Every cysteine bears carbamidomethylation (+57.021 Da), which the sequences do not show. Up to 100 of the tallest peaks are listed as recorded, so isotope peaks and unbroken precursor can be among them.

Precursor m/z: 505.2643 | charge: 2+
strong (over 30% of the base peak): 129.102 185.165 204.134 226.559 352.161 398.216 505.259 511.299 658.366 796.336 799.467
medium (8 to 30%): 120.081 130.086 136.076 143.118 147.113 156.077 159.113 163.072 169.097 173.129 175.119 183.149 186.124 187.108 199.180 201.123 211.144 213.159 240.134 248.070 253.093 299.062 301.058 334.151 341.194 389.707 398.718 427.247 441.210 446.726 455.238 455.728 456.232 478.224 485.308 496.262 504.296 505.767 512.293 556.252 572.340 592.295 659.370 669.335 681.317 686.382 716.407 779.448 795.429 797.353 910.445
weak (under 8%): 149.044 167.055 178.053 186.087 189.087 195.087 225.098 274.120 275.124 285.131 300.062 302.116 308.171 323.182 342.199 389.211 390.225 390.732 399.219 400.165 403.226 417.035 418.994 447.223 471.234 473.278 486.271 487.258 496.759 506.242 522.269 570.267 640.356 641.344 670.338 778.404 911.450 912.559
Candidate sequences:
1. VDHFGLHGK (0.99)
Formula: C46H68N14O12 | Theoretical neutral mass: 1008.5141 Da | Precursor mass error: -0.1 ppm | Share of listed intensity explained: 42% | Protein: 8-amino-7-ketopelargonate synthase (Ferpe_1636, H9UDV1) | Residues: 225-233
Fragment annotation: {"398.216": "y7^2+", "658.366": "y6", "129.102": "y1-H2O", "204.134": "y2", "511.299": "y5", "352.161": "b3", "341.194": "y3", "398.718": "y7^2+ 13C", "455.728": "y8^2+", "659.370": "y6 13C", "147.113": "y1", "187.108": "a2", "669.335": "b6", "455.238": "int HFGL", "456.232": "y8^2+ 13C", "795.429": "y7", "120.081": "imm(F)", "910.445": "y8", "130.086": "y1-NH3", "186.124": "y2-H2O", "334.151": "b3-H2O", "496.262": "precursor-H2O^2+", "389.707": "y7-NH3^2+", "556.252": "b5", "446.726": "y8-H2O^2+", "447.223": "y8-H2O^2+ 13C", "323.182": "y3-H2O", "670.338": "b6 13C", "342.199": "y3 13C", "911.450": "y8 13C", "399.219": "y7^2+ 13C2", "641.344": "y6-NH3", "778.404": "y7-NH3", "308.171": "int GLH"}

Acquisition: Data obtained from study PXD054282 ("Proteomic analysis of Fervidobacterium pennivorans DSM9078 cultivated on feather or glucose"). The sample was obtained from Fervidobacterium pennivorans DSM 9078. Sample conditions: strain: DSM 9078; genome: CP003260. The peptides come from proteins digested with trypsin. Instrument for these spectra: Orbitrap Exploris 480.